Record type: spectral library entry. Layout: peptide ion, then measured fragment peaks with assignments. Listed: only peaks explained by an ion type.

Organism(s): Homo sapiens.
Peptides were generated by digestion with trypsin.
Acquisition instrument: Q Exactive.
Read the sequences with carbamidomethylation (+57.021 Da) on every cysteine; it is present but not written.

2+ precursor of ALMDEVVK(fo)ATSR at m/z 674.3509
157.1333  31 <a2>
175.1189  23 <y1>
185.1281  29 <b2>
245.0757  6 <internal DE>
247.0741  11 <internal MD>
262.1508  10 <y2>
344.1447  9 <internal DEV>
363.1977  6 <y3>
376.1171  17 <internal MDE>
428.2492  33 <internal VK(fo)AT>
434.2357  25 <y4>
590.3251  51 <y5>
689.3926  100 <y6>
758.3768  9 <b7>
788.4674  57 <y7>
917.5052  40 <y8>
1015.5031  10 <y9-NH3>
1032.5319  91 <y9>
1163.5702  77 <y10>
Probability: 0.90